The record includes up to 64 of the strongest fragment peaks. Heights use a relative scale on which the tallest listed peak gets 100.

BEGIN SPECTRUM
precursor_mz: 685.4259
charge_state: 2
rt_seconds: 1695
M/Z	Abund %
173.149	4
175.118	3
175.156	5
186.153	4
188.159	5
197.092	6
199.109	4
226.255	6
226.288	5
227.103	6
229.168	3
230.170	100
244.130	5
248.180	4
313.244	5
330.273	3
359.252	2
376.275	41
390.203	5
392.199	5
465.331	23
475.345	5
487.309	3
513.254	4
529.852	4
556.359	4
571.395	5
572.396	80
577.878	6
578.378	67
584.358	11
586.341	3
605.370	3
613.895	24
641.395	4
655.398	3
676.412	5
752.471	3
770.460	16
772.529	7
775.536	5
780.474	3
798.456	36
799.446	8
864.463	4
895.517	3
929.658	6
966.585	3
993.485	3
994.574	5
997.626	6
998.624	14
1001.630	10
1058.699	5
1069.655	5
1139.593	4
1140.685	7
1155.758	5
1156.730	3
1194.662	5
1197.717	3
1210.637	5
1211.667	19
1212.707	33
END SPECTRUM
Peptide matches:
1. [+42.0106]-TAPEK[+229.1629]PVK[+229.1629], probability 99%
Elemental formula: C57[13C]8H110N12[15N]2O17; Calculated monoisotopic mass: 1368.8382 Da; Precursor error: -0.7 ppm; Intensity explained: 66%; Bond coverage: 7 of 7; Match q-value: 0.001; Taxon: Homo sapiens; Observed mass: 1368.837 Da; Stretches of unproven order: none
Assignments: {"376.275": "y1", "475.345": "y2", "572.396": "y3", "929.658": "y4", "465.331": "y4 2+", "1058.699": "y5", "529.852": "y5 2+", "1155.758": "y6", "578.378": "y6 2+", "613.895": "y7 2+", "798.456": "b5", "895.517": "b6", "994.574": "b7", "359.252": "y1-NH3", "197.092": "b2-H2O", "770.460": "a5", "966.585": "a7", "676.412": "precursor-H2O 2+", "199.109": "internal PE-CO", "227.103": "internal PE", "487.309": "internal EK[+229.1629]", "584.358": "internal PEK[+229.1629]", "655.398": "internal APEK[+229.1629]", "230.170": "intact tag"}

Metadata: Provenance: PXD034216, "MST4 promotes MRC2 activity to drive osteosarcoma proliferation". Derived from Homo sapiens. Conditions of this sample: strain: SaOS-2; material: osteosarcoma cells; tmt mix: MST4 overexpression and empty vector control, three replicates each. Digested with trypsin. Instrument and fragmentation method: Orbitrap Fusion, HCD.